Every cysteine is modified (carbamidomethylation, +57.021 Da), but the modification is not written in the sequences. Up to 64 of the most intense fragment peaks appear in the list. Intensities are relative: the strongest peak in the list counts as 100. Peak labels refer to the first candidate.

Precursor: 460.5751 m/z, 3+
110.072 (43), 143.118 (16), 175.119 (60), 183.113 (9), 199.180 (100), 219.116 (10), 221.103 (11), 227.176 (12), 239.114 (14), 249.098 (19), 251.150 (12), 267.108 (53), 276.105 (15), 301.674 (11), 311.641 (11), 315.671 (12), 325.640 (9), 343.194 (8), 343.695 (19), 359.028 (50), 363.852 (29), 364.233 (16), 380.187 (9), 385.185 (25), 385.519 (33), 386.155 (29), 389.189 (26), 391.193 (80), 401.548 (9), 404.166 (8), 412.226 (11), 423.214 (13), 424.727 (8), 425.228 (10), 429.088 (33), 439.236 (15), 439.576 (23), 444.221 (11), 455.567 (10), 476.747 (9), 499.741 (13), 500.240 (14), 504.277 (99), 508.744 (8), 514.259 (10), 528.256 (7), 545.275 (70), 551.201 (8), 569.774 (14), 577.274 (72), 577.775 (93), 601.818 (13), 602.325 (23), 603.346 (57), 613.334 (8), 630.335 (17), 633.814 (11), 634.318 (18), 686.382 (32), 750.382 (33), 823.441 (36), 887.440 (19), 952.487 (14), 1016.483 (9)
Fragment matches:
110.07	immonium H
175.12	y1
199.18	a2
227.18	b2
239.11	int HE-CO
249.10	int HE-H2O
251.15	int IH
267.11	int HE
315.67	b5²⁺
364.23	b3
380.19	b6-H2O²⁺
385.19	y9³⁺
385.52	y9³⁺ 13C
386.16	int HEH-H2O
389.19	b6²⁺
391.19	y3
404.17	int HEH
412.23	y7-CH4SO²⁺
444.22	y7²⁺
476.75	y8-CH4SO²⁺
499.74	y8-H2O²⁺
500.24	y8-H2O²⁺ 13C
504.28	y4
508.74	y8²⁺
545.28	y9-CH4SO²⁺
551.20	int HEHM[Oxidation]
577.27	y9²⁺
577.78	y9²⁺ 13C
601.82	y10-CH4SO²⁺
603.35	y5
630.34	b5
633.81	y10²⁺
686.38	y6-CH4SO
750.38	y6
823.44	y7-CH4SO
887.44	y7
952.49	y8-CH4SO
1016.48	y8
Peptide call: LIHEHM[Oxidation]VITDR 99%
Calculated mass: 1378.7027 Da | Mass error: +0.5 ppm | Matched intensity: 75% | Stretches of unproven order: T9-D10

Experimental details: Taxonomy: Homo sapiens. Fragmentation was done with HCD.